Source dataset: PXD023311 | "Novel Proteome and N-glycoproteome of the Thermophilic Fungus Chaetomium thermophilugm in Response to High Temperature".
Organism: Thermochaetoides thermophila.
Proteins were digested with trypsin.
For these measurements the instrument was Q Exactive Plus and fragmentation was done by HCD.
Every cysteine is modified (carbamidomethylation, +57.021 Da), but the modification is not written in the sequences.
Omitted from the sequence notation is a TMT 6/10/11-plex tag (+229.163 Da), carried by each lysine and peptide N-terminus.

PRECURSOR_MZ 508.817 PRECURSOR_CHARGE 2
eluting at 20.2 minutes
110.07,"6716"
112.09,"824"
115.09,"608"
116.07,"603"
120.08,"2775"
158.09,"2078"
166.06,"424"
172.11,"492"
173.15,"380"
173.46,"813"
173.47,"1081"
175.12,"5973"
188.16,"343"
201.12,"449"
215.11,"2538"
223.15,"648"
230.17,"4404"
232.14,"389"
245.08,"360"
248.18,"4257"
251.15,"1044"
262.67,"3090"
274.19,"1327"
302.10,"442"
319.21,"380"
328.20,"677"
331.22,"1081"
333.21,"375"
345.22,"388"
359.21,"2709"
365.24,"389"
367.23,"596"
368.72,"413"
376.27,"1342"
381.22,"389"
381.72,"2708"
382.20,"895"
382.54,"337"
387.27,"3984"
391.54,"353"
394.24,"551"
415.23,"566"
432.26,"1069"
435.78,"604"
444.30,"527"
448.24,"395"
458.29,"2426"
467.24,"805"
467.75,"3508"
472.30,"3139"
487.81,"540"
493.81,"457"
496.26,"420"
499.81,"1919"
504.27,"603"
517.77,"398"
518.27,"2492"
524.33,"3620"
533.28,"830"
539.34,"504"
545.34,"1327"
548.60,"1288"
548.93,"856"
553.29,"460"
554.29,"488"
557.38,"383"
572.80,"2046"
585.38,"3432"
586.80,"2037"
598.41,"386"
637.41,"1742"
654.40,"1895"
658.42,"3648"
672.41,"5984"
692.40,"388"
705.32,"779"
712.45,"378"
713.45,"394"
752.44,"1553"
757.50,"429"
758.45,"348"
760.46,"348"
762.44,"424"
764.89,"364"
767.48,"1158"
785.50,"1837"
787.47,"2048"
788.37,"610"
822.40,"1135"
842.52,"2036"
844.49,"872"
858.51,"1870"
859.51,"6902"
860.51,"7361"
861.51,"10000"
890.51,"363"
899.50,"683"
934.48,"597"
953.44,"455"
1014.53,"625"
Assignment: EIISLGR
Confidence: 99%
Mods: only the fixed ones
Monoisotopic mass: 1015.6229 Da
Explained intensity: 33%
Cleavages seen: 6 of 6
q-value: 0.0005
Organism: Chaetomium thermophilum
Neutral mass: 1015.619 Da
Fragment assignments:
immonium R-NH3: 112.09
y1-NH3: 158.09
y1: 175.12
y2-NH3: 215.11
whole tag: 230.17
y2: 232.14
y3-NH3: 328.20
a1: 331.22
y3: 345.22
b1: 359.21
y4-NH3: 415.23
y4: 432.26
a2: 444.30
b2: 472.30
parent-H2O++: 499.81
y5: 545.34
a3: 557.38
b3: 585.38
b4-H2O: 654.40
y6: 658.42
b4: 672.41
a5: 757.50
b5-H2O: 767.48
b5: 785.50
b6: 842.52